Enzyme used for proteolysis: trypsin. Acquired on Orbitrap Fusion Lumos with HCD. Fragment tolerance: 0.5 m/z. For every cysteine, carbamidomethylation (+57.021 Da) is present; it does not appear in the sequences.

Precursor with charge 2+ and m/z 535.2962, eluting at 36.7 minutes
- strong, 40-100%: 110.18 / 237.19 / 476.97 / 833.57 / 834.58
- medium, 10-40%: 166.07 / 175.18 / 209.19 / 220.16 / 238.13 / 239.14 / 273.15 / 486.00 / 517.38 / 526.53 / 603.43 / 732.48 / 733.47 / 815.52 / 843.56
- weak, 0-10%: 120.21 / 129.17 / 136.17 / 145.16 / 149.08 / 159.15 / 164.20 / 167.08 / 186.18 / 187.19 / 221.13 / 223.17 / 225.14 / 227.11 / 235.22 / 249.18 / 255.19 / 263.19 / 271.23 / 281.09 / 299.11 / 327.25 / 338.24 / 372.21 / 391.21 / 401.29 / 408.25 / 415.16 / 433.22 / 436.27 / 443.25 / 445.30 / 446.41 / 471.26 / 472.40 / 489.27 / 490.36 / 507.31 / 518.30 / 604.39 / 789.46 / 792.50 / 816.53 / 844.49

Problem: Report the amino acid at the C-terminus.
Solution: R = arginine.

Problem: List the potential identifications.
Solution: VHTEMALLR - 0.99

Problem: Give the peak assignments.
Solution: 175.18 y1, 401.29 y3, 472.40 y4, 603.43 y5, 732.48 y6, 833.57 y7, 486.00 y8^2+, 237.19 b2, 338.24 b3, 271.23 y2-NH3, 815.52 y7-H2O, 476.97 y8-H2O^2+, 220.16 b2-NH3, 209.19 a2, 526.53 precursor-H2O^2+, 110.18 immonium H, 604.39 y5 13C, 733.47 y6 13C, 834.58 y7 13C